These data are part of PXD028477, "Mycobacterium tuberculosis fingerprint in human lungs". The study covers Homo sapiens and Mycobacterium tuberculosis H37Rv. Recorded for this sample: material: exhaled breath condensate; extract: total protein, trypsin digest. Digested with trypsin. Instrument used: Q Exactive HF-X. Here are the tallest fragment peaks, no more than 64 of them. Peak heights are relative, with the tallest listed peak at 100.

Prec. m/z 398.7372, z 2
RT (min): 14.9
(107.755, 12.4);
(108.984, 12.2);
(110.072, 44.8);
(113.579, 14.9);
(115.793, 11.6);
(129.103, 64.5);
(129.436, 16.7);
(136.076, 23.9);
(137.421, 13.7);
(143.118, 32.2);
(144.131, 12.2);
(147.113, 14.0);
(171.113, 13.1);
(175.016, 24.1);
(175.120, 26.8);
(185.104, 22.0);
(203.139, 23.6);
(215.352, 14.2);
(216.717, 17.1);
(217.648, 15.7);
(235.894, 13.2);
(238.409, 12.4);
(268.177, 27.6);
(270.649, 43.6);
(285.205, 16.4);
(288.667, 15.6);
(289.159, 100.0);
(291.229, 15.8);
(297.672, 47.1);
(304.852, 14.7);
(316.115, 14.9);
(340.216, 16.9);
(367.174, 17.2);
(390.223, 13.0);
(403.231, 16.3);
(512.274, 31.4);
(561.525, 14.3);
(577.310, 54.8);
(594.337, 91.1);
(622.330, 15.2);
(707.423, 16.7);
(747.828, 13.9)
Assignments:
* 203.139 = y2
* 512.274 = y5
* 285.205 = b2
* 594.337 = b5
* 297.672 = b5^2
* 707.423 = b6
* 268.177 = b2-NH3
* 577.310 = b5-NH3
* 288.667 = b5-H2O^2
* 289.159 = b5-NH3^2
* 390.223 = parent-NH3^2
Putative peptide: KRPPDLA
Est. probability: 70%
Lower-ranked matches: something unlisted, 30%
Precursor neutral mass: 795.460 Da